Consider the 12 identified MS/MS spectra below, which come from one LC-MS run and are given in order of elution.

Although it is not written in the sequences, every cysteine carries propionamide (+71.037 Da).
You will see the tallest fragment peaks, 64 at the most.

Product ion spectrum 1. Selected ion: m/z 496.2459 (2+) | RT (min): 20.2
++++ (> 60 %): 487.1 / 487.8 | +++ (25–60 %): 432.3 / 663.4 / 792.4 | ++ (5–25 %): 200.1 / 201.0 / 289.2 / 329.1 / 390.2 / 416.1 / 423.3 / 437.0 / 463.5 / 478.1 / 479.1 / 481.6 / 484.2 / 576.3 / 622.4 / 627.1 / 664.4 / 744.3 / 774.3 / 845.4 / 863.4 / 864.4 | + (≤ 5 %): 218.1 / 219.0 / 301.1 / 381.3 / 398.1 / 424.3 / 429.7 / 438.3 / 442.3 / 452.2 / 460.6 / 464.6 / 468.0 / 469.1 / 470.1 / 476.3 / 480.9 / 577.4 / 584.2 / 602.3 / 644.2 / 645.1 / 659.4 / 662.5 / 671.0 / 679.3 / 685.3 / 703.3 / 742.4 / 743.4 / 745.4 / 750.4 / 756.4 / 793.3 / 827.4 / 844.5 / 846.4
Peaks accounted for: 218.1: y2, 289.2: y3, 390.2: y4, 576.3: y5, 663.4: y6, 792.4: y7, 863.4: y8, 432.3: y8++, 200.1: b3, 329.1: b4, 416.1: b5, 602.3: b6, 703.3: b7, 845.4: b9, 423.3: y8-H2O++, 398.1: b5-H2O, 584.2: b6-H2O, 685.3: b7-H2O, 756.4: b8-H2O, 827.4: b9-H2O, 301.1: a4, 487.1: p-H2O++, 577.4: y5 iso1, 664.4: y6 iso1, 793.3: y7 iso1, 864.4: y8 iso1
Best match: GAAESWTAAK
ID confidence: 99%

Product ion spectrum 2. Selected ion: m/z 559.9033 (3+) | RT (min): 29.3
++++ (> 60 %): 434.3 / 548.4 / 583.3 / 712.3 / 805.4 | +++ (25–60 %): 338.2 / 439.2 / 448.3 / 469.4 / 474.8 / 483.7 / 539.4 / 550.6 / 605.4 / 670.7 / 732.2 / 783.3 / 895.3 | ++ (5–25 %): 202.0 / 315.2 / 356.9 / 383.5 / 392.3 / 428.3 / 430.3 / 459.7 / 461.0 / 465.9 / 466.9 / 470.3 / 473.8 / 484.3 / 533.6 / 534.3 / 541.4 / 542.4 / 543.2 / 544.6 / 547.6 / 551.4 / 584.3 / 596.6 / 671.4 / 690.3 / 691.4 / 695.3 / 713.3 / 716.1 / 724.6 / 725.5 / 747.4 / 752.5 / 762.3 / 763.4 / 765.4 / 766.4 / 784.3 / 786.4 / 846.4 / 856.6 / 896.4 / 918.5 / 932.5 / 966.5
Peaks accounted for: 338.2: y2, 469.4: y3, 583.3: y4, 712.3: y5, 356.9: y5++, 783.3: y6, 392.3: y6++, 473.8: y7++, 732.2: b7, 895.3: b8, 448.3: b8++, 966.5: b9, 483.7: b9++, 548.4: b10++, 605.4: b11++, 670.7: b12++, 752.5: b13++, 695.3: y5-NH3, 765.4: y6-H2O, 766.4: y6-NH3, 439.2: b8-H2O++, 474.8: b9-H2O++, 539.4: b10-H2O++, 470.3: y3 iso1, 584.3: y4 iso1, 713.3: y5 iso1, 784.3: y6 iso1, 896.4: b8 iso1
Best match: TSGHADYYAENMYR
ID confidence: 99%

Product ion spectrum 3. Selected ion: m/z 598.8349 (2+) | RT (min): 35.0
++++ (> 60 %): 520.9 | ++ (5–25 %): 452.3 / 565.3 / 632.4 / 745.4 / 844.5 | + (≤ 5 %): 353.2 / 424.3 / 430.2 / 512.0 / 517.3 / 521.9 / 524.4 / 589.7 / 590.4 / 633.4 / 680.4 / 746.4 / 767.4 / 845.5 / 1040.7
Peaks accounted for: 430.2: y4, 517.3: y5, 632.4: y6, 745.4: y7, 844.5: y8, 520.9: y10++, 353.2: b4, 452.3: b5, 565.3: b6, 680.4: b7, 767.4: b8, 589.7: p-H2O++, 633.4: y6 iso1, 746.4: y7 iso1, 845.5: y8 iso1
Best match: GVPVVIDSPASR
ID confidence: 99%

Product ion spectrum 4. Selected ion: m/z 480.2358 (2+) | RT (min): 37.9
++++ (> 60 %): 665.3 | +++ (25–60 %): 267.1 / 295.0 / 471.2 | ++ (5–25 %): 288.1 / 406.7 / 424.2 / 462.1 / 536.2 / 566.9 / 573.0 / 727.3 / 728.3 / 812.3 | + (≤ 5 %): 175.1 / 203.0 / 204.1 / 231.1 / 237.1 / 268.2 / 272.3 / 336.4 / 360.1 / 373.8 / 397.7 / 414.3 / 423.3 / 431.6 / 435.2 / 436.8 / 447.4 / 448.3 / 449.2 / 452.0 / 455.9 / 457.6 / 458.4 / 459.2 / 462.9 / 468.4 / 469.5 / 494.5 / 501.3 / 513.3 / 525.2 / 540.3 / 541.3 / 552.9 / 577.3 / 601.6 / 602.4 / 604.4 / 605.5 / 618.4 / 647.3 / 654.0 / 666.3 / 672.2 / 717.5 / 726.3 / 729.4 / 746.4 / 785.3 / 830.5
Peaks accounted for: 288.1: y2, 435.2: y3, 536.2: y4, 665.3: y5, 812.3: y6, 406.7: y6++, 295.0: b2, 424.2: b3, 525.2: b4, 672.2: b5, 785.3: b6, 647.3: y5-H2O, 267.1: a2, 471.2: p-H2O++, 666.3: y5 iso1
Best match: FFETM[+15.9949]LR
ID confidence: 99%

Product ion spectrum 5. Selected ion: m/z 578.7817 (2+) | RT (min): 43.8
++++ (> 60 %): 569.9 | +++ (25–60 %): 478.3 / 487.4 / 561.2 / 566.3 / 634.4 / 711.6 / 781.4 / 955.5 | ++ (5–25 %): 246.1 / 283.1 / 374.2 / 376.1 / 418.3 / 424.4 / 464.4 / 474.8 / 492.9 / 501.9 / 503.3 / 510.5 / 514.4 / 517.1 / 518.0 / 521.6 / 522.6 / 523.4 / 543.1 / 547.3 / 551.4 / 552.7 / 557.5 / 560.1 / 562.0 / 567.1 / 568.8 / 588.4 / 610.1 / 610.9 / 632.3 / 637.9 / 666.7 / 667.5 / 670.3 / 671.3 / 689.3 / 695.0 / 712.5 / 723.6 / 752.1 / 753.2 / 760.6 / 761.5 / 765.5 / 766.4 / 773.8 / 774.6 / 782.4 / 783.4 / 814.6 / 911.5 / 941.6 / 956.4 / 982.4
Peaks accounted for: 246.1: y2, 374.2: y3, 487.4: y4, 634.4: y5, 781.4: y6, 955.5: y7, 478.3: y7++, 376.1: b3, 670.3: b5, 911.5: b7, 982.4: b8, 765.5: b6-H2O, 766.4: b6-NH3, 569.9: p-H2O++, 782.4: y6 iso1, 956.4: y7 iso1
Best match: NSCFFLQAR
ID confidence: 99%

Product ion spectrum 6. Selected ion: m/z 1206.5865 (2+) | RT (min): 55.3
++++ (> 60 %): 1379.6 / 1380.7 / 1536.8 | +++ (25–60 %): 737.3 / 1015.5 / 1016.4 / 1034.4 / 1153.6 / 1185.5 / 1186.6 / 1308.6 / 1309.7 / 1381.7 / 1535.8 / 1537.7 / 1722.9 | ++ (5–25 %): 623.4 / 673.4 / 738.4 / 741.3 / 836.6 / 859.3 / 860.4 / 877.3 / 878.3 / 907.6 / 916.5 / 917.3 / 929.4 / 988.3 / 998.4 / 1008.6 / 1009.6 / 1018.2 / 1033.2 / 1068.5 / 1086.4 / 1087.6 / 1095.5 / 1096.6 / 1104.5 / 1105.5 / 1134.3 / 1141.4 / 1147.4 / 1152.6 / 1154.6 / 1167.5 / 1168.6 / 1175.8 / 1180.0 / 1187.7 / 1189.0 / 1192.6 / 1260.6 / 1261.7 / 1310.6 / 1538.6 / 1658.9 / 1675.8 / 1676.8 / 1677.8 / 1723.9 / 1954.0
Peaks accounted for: 623.4: y5, 737.3: y6, 907.6: y8, 1008.6: y9, 1095.5: y10, 1152.6: y11, 1308.6: y13, 1379.6: y14, 1535.8: y16, 877.3: b8, 1104.5: b11, 1260.6: b13, 1675.8: b18, 1192.6: y12-NH3, 673.4: b7-H2O, 859.3: b8-H2O, 860.4: b8-NH3, 1015.5: b10-H2O, 1016.4: b10-NH3, 1086.4: b11-H2O, 1185.5: b12-H2O, 1096.6: y10 iso1
Best match: SGTTDTQWGVAVGGSTAVNYVDVK
ID confidence: 90%

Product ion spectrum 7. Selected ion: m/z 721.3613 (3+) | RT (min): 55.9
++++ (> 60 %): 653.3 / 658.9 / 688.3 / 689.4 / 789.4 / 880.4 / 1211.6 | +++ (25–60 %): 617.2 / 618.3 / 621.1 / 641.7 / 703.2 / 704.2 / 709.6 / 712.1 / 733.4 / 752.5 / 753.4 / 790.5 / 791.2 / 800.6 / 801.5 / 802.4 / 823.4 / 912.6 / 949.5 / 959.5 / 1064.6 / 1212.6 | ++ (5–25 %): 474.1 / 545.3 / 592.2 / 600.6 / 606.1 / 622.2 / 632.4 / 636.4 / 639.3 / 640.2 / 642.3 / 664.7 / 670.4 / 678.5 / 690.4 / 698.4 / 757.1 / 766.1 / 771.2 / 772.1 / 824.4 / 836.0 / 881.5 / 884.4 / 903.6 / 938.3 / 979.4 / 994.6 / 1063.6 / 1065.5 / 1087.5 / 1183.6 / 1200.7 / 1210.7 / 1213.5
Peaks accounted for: 474.1: y4, 545.3: y5, 632.4: y6, 733.4: y7, 880.4: y8, 979.4: y9, 884.4: y17++, 912.6: y18++, 1183.6: b13, 592.2: b13++, 641.7: b14++, 766.1: b16++, 994.6: b21++, 757.1: b16-H2O++, 800.6: b17-H2O++, 881.5: y8 iso1
Best match: GLPAGPGAACGM[+15.9949]IVFTSADAIR
ID confidence: 90%

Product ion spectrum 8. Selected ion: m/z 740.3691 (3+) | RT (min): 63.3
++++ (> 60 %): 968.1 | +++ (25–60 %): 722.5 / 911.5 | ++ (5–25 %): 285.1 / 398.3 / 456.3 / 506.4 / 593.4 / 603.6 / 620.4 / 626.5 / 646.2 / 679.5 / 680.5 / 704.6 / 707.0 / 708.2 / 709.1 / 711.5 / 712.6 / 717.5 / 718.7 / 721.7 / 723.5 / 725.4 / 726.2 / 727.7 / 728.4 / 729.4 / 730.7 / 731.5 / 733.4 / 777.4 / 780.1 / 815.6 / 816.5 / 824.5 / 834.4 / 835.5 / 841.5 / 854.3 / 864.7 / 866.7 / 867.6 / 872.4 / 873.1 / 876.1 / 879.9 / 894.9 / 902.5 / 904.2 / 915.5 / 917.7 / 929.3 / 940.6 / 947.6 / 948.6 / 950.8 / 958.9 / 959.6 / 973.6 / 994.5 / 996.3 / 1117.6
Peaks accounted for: 717.5: y7, 876.1: y16++, 968.1: y18++, 285.1: b3, 398.3: b4, 879.9: b16++, 915.5: b17++, 902.5: y17-H2O++, 911.5: y17++ or b9, 994.5: b19++ or b10-H2O
Best match: NGIIAPDETTLDYVQQAASGR
ID confidence: 90%

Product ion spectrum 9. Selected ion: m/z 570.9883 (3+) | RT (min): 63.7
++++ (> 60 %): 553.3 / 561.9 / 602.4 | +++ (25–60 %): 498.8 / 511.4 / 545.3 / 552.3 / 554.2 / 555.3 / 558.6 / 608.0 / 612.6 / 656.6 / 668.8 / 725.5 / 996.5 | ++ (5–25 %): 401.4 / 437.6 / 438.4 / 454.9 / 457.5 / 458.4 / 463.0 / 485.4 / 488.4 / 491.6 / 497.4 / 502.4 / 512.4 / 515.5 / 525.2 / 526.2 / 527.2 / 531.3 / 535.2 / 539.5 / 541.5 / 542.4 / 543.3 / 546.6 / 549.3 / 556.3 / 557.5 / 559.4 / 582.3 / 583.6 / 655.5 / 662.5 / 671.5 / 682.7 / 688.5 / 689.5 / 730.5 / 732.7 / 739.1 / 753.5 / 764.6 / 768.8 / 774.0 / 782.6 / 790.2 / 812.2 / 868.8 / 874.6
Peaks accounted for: 488.4: y4, 545.3: y5, 602.4: y6, 996.5: b11, 498.8: b11++, 555.3: b12++, 612.6: b14++, 668.8: b15++, 725.5: b16++
Best match: IAGEAGQGLQAIGGLLSR
ID confidence: 90%

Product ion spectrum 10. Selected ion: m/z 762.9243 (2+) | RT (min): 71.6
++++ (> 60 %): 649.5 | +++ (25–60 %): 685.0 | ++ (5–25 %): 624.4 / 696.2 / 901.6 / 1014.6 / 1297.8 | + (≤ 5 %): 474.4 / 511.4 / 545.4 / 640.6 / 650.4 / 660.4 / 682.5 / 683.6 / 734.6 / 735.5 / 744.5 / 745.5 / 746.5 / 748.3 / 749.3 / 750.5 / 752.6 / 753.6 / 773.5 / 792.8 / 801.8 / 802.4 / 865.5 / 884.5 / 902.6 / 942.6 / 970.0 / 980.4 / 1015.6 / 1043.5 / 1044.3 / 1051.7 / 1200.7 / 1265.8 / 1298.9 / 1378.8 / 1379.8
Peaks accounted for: 474.4: y4, 545.4: y5, 660.4: y6, 773.5: y7, 901.6: y8, 1014.6: y9, 1297.8: y11, 649.5: y11++, 685.0: y12++, 624.4: b6, 752.6: b7, 865.5: b8, 1051.7: b10, 1378.8: b13, 640.6: y11-H2O++, 902.6: y8 iso1, 1015.6: y9 iso1, 1298.9: y11 iso1, 1379.8: b13 iso1
Best match: GVAPWLQLDADVLK
ID confidence: 99%

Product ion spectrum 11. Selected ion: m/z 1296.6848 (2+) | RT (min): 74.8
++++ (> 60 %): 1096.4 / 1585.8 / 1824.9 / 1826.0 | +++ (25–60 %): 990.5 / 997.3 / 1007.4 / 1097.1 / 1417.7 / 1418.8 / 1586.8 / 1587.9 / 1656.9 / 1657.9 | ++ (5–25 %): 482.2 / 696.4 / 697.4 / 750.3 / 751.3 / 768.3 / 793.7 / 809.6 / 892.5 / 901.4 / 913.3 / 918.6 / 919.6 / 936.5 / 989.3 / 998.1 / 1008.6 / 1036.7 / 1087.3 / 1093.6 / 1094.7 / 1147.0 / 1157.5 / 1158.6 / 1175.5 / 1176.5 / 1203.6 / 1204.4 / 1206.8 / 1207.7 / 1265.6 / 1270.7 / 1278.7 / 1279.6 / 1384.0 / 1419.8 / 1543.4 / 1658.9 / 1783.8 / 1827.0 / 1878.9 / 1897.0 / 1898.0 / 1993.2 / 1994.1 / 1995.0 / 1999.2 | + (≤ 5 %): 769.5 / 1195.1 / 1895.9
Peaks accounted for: 482.2: y4, 696.4: y6, 809.6: y7, 1036.7: y9, 1093.6: y10, 1206.8: y11, 1417.7: y13, 1585.8: y15, 793.7: y15++, 1656.9: y16, 1824.9: y18, 913.3: y18++, 1895.9: y19, 1993.2: y20, 997.3: y20++, 1096.4: y22++, 1203.6: y24++, 768.3: b8, 936.5: b10, 1007.4: b11, 1175.5: b13, 1783.8: b19, 1897.0: b20, 1087.3: y22-H2O++, 750.3: b8-H2O, 989.3: b11-H2O, 990.5: b11-NH3, 1157.5: b13-H2O, 769.5: b8 iso1, 1008.6: b11 iso1, 1094.7: y10 iso1, 1176.5: b13 iso1, 1207.7: y11 iso1, 1418.8: y13 iso1, 1586.8: y15 iso1, 1657.9: y16 iso1, 1826.0: y18 iso1, 1898.0: b20 iso1, 1994.1: y20 iso1
Best match: ADNTPTPAPAAPAPNLGNIITIFSTK
ID confidence: 99%

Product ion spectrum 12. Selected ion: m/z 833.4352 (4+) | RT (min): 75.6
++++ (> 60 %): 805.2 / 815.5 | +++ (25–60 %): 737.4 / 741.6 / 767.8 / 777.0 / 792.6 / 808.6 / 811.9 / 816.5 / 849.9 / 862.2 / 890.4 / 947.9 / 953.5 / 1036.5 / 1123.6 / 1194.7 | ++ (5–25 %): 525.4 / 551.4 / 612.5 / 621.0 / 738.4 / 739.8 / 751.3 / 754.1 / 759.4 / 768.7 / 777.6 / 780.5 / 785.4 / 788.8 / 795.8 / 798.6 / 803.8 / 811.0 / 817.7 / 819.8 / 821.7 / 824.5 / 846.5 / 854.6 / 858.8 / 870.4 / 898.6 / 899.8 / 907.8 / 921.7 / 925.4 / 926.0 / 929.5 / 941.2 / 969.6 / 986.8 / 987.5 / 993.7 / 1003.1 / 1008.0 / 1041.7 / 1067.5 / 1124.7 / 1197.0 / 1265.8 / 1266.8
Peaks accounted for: 551.4: y5, 737.4: y6, 808.6: y7, 921.7: y8, 1036.5: y9, 1123.6: y10, 1194.7: y11, 1265.8: y12, 805.2: y17++, 785.4: b8, 898.6: b9, 862.2: b17++, 941.2: b19++, 969.6: b20++, 890.4: y19++ or b18++, 738.4: y6 iso1, 1124.7: y10 iso1
Best match: GSDLTPTLIDQVQIAIGGTGGAAASDIAWAGLYK
ID confidence: 90%

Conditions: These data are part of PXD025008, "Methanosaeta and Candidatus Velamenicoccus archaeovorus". Experimental condition: run type: fraction series; organism: Methanosaeta and Candidatus Velamenicoccus archaeovorus (enrichment culture); material: cells; medium: methanogenic medium with limonene as carbon source; extract: 10 000 S pellet (10kS cells); fraction: gel slice 02. Peptides were generated by digestion with trypsin. For these measurements the instrument was LTQ Orbitrap Velos and fragmentation was done by CID. Low-resolution MS/MS; allow 0.5 m/z on fragment masses.